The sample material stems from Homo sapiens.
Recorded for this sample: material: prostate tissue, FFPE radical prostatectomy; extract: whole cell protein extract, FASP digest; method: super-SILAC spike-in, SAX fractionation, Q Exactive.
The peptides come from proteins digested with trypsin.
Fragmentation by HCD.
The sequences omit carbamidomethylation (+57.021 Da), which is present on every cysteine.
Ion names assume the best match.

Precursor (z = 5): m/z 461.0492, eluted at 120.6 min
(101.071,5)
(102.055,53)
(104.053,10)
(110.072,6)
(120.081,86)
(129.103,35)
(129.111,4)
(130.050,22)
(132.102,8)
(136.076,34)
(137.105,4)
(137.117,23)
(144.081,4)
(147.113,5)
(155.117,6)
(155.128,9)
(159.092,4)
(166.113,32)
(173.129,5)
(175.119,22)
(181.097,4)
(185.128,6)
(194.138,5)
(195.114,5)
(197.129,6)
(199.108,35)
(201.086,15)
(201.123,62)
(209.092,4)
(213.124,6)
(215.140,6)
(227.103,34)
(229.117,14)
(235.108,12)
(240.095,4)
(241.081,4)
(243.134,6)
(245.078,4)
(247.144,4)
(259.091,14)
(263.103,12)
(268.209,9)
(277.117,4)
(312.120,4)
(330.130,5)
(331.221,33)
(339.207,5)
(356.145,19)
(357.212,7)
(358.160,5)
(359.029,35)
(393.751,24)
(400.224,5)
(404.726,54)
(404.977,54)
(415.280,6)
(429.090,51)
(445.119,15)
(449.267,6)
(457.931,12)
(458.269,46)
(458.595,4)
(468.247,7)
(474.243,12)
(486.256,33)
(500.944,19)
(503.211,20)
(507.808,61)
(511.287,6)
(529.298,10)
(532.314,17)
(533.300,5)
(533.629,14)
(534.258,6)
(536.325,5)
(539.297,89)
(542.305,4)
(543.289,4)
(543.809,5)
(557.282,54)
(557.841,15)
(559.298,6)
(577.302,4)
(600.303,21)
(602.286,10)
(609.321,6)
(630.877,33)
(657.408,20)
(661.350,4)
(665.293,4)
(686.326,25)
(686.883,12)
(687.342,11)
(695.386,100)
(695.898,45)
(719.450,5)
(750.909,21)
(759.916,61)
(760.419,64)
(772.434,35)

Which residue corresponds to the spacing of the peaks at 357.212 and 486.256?
Measured gap 129.044 versus residue mass 129.043: a match to glutamate (E).

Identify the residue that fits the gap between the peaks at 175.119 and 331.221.
With a residue mass of 156.101, arginine (R) matches the gap of 156.102.

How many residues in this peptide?
It has 19 residues.

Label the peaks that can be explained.
175.119	y1 +R
331.221	y2 +R
166.113	y2^2+
393.751	y6^2+
458.269	y7^2+ +E
507.808	y8^2+ +V
630.877	y10^2+ +FV
695.386	y11^2+ +E
759.916	y12^2+ +E
539.297	y13^3+ +P
357.212	b3 +KVE
486.256	b4 +E
557.282	b5 +A
686.326	b6 +E
542.305	y4-17
449.267	y7-18^2+
686.883	y11-17^2+
750.909	y12-18^2+
339.207	b3-18
468.247	b4-18
529.298	a5
312.120	internal-EEA-18
330.130	internal-EEA
356.145	internal-EPE
358.160	internal-VEE
503.211	internal-PEEF
102.055	immonium E
120.081	immonium F
760.419	y12^2+ isotope

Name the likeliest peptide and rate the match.
KVEEAEPEEFVVEKVLDRR (confidence 99%)

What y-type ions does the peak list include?
y1, y2, y6, y7, y8, y10, y11, y12 and y13.